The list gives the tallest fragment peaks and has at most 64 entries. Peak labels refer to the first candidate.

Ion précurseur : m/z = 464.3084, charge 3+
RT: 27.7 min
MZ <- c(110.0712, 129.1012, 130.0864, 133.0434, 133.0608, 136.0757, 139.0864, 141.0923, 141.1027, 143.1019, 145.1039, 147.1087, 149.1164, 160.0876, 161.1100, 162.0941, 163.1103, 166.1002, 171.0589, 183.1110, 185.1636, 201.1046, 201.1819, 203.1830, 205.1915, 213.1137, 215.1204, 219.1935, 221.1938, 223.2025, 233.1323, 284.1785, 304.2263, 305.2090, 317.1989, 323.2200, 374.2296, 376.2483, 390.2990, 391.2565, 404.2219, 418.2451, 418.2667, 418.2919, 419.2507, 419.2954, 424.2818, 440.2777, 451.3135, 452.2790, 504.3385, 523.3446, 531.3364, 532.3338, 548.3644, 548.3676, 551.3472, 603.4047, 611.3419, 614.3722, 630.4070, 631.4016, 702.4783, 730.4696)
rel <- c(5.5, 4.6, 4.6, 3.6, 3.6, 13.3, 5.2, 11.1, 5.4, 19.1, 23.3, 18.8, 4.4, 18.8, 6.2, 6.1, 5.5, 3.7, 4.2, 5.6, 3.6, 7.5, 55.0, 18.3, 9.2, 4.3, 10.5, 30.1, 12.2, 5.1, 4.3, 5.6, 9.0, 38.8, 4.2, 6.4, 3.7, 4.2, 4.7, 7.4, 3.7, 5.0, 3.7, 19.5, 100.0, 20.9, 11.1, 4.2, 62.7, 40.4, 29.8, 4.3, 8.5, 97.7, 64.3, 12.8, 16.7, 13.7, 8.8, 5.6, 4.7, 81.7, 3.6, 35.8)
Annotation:
cleaved tag	305.2090
a1	391.2565
b1	419.2507
y1	451.3135
a2	504.3385
y2-NH3	531.3364
b2	532.3338
y2	548.3676
a3	603.4047
b3-NH3	614.3722
b3	631.4016
a4	702.4783
b4	730.4696
Suggested sequence: [+304.2054]-NLVVIPK[+304.2054]
Match probability: 99%
Monoisotopic mass: 1389.9169 Da | Error: -9.7 ppm | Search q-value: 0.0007 | Protein match: Aldo-keto reductase family 1 member B1 (Akr1b1, P45376) | Organism: Mus musculus | Neutral mass: 1389.903 Da

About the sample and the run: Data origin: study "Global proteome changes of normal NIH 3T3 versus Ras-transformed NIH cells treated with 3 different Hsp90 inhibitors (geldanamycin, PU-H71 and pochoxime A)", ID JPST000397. Sample: Mus musculus. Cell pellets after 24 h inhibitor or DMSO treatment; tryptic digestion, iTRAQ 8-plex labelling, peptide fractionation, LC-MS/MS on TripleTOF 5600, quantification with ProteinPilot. Sample conditions: material: cultured fibroblast cells; time: 24 h treatment; medium: DMEM with 10% fetal bovine serum; mixed in run: normal NIH-3T3 and Ras-transformed NIH-3T3 cells treated with vehicle (DMSO), geldanamycin, PU-H71 or pochoxime A. Cleavage enzyme: trypsin. For these measurements the instrument was TripleTOF 5600.